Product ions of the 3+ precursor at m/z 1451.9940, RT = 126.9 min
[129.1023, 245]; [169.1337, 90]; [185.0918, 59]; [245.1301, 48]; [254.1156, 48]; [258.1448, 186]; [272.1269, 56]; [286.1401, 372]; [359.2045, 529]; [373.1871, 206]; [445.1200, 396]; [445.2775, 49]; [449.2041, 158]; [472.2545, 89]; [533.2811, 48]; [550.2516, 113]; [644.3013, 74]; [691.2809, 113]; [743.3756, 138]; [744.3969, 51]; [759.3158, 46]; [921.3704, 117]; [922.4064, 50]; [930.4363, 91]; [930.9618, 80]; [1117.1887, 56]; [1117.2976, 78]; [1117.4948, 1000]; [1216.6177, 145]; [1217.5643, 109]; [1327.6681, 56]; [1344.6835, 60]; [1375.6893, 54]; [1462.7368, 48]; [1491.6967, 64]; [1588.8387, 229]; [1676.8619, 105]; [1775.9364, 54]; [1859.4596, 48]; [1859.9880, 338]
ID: [Carbamidomethyl]-VEYTPYEEGLHSVDVTYDGSPVPSSPFQVPVTEGC[Carbamidomethyl]DPSR [0.40] or other [0.60]
Neutral mass: 4352.960 Da
Ions assigned: 129.1023 a1+, 185.0918 internal-SP, 245.1301 internal-PF, 254.1156 internal-PSS-H2O, 258.1448 a2+, 272.1269 internal-PSS, 286.1401 b2+, 359.2045 y3+, 373.1871 internal-PFQ, 449.2041 b3+, 472.2545 internal-PFQV, 550.2516 b4+, 644.3013 internal-PSSPFQ, 691.2809 y6+, 921.3704 y8+, 930.4363 y17++, 1117.4948 y10+, 1491.6967 y13+

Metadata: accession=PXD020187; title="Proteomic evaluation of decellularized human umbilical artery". Biological source: Homo sapiens. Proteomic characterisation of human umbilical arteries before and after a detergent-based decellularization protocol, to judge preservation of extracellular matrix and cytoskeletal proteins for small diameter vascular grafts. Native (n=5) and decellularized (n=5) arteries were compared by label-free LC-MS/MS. The sample: material: umbilical artery; treatment: native (not decellularized). Protein digestion was performed with trypsin. Mass spectrometer: LTQ. Fragmentation method: HCD.